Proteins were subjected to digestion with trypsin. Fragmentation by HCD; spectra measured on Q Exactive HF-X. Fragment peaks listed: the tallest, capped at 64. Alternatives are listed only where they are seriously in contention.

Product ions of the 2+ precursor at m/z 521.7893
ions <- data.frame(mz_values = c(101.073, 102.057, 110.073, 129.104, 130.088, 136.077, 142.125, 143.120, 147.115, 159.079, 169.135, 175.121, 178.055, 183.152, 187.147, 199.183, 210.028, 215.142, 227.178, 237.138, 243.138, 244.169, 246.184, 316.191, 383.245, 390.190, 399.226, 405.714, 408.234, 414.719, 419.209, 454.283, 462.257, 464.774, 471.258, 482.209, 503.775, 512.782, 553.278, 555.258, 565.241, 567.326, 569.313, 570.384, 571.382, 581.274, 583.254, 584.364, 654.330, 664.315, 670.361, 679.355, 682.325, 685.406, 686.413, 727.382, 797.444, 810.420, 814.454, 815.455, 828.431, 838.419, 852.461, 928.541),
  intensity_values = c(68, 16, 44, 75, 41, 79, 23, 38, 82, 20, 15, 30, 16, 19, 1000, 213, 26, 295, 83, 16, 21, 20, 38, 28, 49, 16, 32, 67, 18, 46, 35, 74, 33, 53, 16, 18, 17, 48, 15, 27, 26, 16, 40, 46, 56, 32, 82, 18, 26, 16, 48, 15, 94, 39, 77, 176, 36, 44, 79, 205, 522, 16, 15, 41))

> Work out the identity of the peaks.
147.115: y1 +K
246.184: y2 +V
383.245: y3 +H
454.283: y4 +A
569.313: y5 +D
670.361: y6 +T
727.382: y7 +G
828.431: y8 +T
414.719: y8²⁺
471.258: y9²⁺ +L
215.142: b2 +TL
316.191: b3 +T
129.104: y1-H2O
130.088: y1-NH3
810.420: y8-H2O
405.714: y8-H2O²⁺
462.257: y9-H2O²⁺
390.190: b8-H2O²⁺
187.147: a2
512.782: p-H2O²⁺
159.079: int TG
237.138: int HV
110.073: imm H

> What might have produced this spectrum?
TLTGTDAHVK (0.99)